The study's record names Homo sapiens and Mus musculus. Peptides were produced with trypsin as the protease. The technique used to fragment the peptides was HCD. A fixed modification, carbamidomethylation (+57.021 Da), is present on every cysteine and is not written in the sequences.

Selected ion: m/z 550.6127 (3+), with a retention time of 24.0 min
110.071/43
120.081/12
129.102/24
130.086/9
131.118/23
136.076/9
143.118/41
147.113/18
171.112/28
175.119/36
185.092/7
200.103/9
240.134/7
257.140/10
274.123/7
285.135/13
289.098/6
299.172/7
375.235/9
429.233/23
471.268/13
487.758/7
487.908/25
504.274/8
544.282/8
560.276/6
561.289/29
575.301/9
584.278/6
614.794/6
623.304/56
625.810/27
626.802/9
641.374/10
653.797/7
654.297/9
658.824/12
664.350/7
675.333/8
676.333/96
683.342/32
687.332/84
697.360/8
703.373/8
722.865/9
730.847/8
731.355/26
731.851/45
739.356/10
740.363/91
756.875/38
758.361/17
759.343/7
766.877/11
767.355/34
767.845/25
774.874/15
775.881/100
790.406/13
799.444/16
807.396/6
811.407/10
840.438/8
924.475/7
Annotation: [(175.119, "y1 +R"), (375.235, "y3 +VT"), (504.274, "y4 +E"), (703.373, "y6 +QA"), (487.758, "y8²⁺ +DR"), (561.289, "y9²⁺ +F"), (625.810, "y10²⁺ +E"), (740.363, "y12²⁺ +QT"), (775.881, "y13²⁺ +A"), (171.112, "b2 +VA"), (299.172, "b3 +Q"), (676.333, "b6 +TEF"), (731.355, "y12-H2O²⁺"), (731.851, "y12-NH3²⁺"), (766.877, "y13-H2O²⁺"), (143.118, "a2"), (200.103, "internal-AQ"), (120.081, "imm F")]
Call: VAQTEFDRQAEVTR
Conf.: confident, 99%
Next best: none close
Formula: C69H112N22O25
Mass error: -0.4 ppm
Share of listed intensity explained: 45%
Bond coverage: 10 of 13
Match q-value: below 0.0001